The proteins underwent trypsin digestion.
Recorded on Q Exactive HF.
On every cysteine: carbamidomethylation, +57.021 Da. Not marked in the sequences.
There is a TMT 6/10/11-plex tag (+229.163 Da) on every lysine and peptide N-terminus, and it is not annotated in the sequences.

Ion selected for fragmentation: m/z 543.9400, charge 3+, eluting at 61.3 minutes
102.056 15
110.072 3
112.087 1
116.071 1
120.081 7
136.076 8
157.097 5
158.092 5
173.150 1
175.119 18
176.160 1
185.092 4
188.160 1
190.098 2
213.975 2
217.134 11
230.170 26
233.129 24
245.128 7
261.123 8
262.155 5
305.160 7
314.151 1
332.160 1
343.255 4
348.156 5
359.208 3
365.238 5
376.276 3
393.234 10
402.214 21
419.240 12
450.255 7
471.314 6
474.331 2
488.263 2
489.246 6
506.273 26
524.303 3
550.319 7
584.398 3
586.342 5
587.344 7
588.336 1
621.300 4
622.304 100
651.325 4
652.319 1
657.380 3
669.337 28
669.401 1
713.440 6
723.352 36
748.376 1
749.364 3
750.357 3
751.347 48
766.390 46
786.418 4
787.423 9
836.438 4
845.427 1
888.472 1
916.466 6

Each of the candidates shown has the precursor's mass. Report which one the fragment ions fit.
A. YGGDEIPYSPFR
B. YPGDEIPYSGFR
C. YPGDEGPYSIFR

A = YGGDEIPYSPFR.

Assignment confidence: highly likely, 90%
What each peak is:
102.056: E immonium
112.087: R-NH3 immonium
120.081: F immonium
136.076: Y immonium
157.097: internal SP-CO
158.092: y1-NH3
175.119: y1
185.092: internal SP
230.170: tag ion
233.129: internal PY-CO
245.128: y4-NH3^2+
261.123: internal PY
305.160: y2-NH3
314.151: internal SPF-H2O
332.160: internal SPF
348.156: internal PYS
365.238: a1
393.234: b1
402.214: y3-NH3
419.240: y3
450.255: b2
488.263: y4-H2O
489.246: y4-NH3
506.273: y4
622.304: b4
651.325: y5-H2O
669.337: y5
723.352: a5
748.376: y6-H2O
749.364: y6-NH3
751.347: b5
766.390: y6